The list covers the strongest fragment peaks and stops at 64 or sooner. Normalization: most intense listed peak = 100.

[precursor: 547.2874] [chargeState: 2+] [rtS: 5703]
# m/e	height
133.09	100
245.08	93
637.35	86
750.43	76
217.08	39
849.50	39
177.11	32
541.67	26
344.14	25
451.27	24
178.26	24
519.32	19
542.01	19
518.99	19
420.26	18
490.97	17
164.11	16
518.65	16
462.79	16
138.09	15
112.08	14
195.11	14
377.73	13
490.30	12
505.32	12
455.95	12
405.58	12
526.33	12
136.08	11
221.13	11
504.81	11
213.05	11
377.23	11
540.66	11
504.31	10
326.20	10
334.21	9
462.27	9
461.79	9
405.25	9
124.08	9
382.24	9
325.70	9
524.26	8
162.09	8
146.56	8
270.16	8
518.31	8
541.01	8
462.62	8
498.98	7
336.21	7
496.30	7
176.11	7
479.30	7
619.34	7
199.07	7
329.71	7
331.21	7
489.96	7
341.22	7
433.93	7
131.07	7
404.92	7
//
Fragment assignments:
- 136.08: imm(Y)
- 217.08: a2
- 245.08: b2
- 344.14: b3
- 451.27: y3
- 637.35: y4
- 750.43: y5
- 849.50: y6
Proposed sequence: DEVLWYRL (fairly confident, 95%)
Mods: none; Monoisotopic mass: 1092.5604 Da; Explained intensity: 35%; Cleavages seen: 4 of 7; Source protein: F-box/WD repeat-containing protein 8 (FBXW8, Q8N3Y1); Location: 152-159; Species: Homo sapiens; Neutral mass: 1092.560 Da; Order not shown by the fragments: D1-E2, Y6-L8

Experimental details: Taxonomy: Homo sapiens. Experimental condition: clinical group: acute myeloid leukemia; extract: HLA-bound peptides (immunoprecipitation). No protease was added before measurement. Fragment ions were generated by HCD.